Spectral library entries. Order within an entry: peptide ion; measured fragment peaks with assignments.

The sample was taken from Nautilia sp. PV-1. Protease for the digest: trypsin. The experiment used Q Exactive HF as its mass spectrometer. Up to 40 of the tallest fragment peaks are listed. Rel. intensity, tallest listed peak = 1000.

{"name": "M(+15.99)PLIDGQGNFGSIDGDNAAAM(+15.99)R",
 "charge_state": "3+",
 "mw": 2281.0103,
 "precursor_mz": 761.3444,
 "productMz": [120.081, 175.119, 245.095, 358.179, 400.229, 464.229, 471.264, 472.219, 545.255, 573.763, 585.310, 649.308, 757.354, 771.368, 821.354, 872.379, 936.382, 942.432, 1049.460, 1072.506, 1129.510],
 "RelativeIntensity": [791, 113, 151, 137, 133, 242, 181, 121, 214, 127, 123, 135, 511, 193, 511, 764, 1000, 462, 145, 139, 209],
 "assignment": ["immonium F", "y1", "b2", "b3", "y4-CH4SO", "y4", "b4", "", "", "", "y6-CH4SO", "y6", "y8-CH4SO", "b7", "y8", "y9-CH4SO", "y9", "b9", "y10", "y11-CH4SO", ""]}
Probability correct: 98%

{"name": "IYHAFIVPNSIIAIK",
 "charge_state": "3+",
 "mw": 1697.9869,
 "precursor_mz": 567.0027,
 "productMz": [110.071, 120.081, 129.102, 147.112, 173.128, 175.119, 185.128, 199.180, 212.102, 214.266, 227.175, 284.750, 288.202, 293.113, 321.107, 331.233, 341.180, 394.207, 428.268, 444.316, 461.186, 485.249, 502.275, 575.312, 596.337, 604.322, 632.317, 677.396, 717.407, 731.381, 737.386, 745.401, 758.473, 844.464, 855.527, 1115.610, 1479.062],
 "RelativeIntensity": [109, 260, 132, 136, 249, 125, 76, 343, 88, 1000, 79, 74, 134, 82, 83, 248, 81, 95, 478, 73, 76, 87, 106, 115, 132, 123, 367, 95, 87, 104, 97, 590, 238, 99, 467, 78, 84],
 "assignment": ["immonium H", "immonium F", "y1-H2O", "y1", "", "", "int. IA", "int. II-CO", "int. PN", "", "int. II", "", "", "", "", "y3", "", "", "y8^2", "y4", "", "b4", "", "", "int. PNSIIA", "a5", "b5", "", "a6", "", "", "b6", "y7", "b7", "y8", "", ""]}
Probability correct: 99%